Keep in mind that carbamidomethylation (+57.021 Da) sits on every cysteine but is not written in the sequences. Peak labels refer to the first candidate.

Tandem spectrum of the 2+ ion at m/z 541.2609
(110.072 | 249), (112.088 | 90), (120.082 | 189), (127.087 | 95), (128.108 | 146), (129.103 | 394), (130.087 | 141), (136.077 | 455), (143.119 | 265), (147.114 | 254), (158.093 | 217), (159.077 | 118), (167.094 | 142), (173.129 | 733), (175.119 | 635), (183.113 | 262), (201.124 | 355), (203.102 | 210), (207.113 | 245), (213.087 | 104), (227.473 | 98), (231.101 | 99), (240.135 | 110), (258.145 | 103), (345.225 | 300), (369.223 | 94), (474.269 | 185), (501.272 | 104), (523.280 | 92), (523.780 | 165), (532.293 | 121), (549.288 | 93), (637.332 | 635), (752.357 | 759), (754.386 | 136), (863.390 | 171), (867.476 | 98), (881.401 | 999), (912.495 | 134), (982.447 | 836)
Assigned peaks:
112.088  imm R-NH3
136.077  imm Y
158.093  y1-NH3
173.129  a2
175.119  y1
183.113  b2-H2O
201.124  b2
345.225  y3
474.269  y4
637.332  y5
752.357  y6
863.390  y7-H2O
881.401  y7
982.447  y8
Top candidate: VTEDYEGIR
How sure: 99%
Close rivals: none
Monoisotopic mass: 1080.5088 Da
Precursor mass error: -1.4 ppm
Share of listed intensity explained: 62%
Backbone bonds with an ion: 7 of 8
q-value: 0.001
Residues whose order the peaks leave open: G7-I8

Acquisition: Cleavage enzyme: trypsin. Spectra from Q Exactive HF, fragmentation method HCD.